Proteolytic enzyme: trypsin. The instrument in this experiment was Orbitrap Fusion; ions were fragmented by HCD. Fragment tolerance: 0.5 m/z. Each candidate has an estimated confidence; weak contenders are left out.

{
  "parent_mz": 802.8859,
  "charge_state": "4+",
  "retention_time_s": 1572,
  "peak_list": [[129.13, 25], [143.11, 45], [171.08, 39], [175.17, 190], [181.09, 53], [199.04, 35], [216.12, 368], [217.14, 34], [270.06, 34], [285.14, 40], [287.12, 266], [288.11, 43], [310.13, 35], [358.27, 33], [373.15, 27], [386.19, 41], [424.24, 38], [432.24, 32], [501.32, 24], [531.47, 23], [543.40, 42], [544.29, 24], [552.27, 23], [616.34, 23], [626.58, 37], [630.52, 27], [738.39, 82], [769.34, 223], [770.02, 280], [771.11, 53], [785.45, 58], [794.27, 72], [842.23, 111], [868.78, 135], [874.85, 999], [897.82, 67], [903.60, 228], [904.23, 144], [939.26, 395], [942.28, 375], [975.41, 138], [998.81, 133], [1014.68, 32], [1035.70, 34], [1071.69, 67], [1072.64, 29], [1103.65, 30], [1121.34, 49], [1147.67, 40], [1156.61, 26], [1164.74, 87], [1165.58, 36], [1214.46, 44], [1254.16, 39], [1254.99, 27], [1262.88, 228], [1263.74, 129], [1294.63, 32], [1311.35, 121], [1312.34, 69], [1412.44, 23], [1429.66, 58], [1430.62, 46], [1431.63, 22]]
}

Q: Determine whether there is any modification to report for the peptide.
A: No reportable modification.

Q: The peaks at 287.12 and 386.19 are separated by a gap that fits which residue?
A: Peak-to-peak difference 99.07; matches valine (V), residue mass 99.07.

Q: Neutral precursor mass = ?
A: Neutral mass = 4 × (m/z − 1.00728) = 3207.514 Da.

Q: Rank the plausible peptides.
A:
#1 SQAVDSPPVSVNHYSANSHQHIDWKNYK - 0.99

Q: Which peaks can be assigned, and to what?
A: y1-18 at 129.13, b2-17 at 199.04, b2 at 216.12, b3-17 at 270.06, b3 at 287.12, y2 at 310.13, b4 at 386.19, y3 at 424.24, b5 at 501.32, y4 at 552.27, y9^2 at 616.34, y5 at 738.39, y21^3 at 842.23, y22^3 at 874.85, y23^3 at 903.60, y26^3 at 998.81, y16^2 at 1014.68, y17^2 at 1071.69, y8 at 1103.65, y19^2 at 1164.74, y21^2 at 1262.88, y22^2 at 1311.35, y24^2 at 1412.44